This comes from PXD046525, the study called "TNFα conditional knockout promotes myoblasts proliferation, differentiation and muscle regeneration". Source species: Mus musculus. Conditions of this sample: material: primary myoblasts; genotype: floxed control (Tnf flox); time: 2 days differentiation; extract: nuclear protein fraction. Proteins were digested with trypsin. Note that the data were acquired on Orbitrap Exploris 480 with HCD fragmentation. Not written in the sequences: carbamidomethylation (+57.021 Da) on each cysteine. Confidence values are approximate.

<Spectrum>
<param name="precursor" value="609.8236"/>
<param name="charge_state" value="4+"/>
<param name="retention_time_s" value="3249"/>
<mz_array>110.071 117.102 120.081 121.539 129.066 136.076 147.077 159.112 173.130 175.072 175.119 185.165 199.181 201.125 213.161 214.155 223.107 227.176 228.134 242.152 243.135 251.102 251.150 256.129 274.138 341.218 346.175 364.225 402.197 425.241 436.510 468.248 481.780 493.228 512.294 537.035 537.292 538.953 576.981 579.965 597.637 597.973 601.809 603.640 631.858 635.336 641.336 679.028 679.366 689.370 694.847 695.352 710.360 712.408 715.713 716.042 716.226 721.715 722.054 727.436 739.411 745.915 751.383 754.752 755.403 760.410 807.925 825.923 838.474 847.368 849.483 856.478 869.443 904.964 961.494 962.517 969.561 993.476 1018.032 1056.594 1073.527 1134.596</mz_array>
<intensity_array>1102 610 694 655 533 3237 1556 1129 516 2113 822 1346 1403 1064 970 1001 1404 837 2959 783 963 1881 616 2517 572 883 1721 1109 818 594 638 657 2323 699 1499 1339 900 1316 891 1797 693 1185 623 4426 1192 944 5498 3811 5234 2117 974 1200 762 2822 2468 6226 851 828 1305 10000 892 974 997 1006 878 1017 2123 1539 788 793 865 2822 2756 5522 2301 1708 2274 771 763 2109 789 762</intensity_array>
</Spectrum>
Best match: SSVQLLASCIDKGDLHSLHSLR [99%]
Molecular formula: C103H174N32O34S; Share of listed intensity explained: 44%; Bond coverage: 16 of 21; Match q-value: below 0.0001; Protein match: Xin actin-binding repeat-containing protein 1 (Xirp1, O70373); Location: 928-949; Neutral mass: 2435.265 Da
Assigned peaks:
110.07 → H immonium
147.08 → a2
175.07 → b2
175.12 → y1
256.13 → b3-18
274.14 → b3
341.22 → int VQL
402.20 → b4
425.24 → y7^2
481.78 → y8^2
512.29 → y4
579.97 → y15^3
603.64 → y16^3
631.86 → y11^2
641.34 → y17^3
679.03 → y18^3
679.37 → y18^3+i
689.37 → y12^2
712.41 → y6
721.72 → y19^3
722.05 → y19^3+i
745.92 → y13^2
754.75 → y20^3
825.92 → y14^2
849.48 → y7
869.44 → y15^2
904.96 → y16^2
961.49 → y17^2
1018.03 → y18^2
1134.60 → y10
Another precursor seems to contribute: YSLEPVAAELK, charge 2, m/z 610.33; its peaks: b2 251.10, b4 493.23, y7 727.44, y8 856.48, y9 969.56, y10 1056.59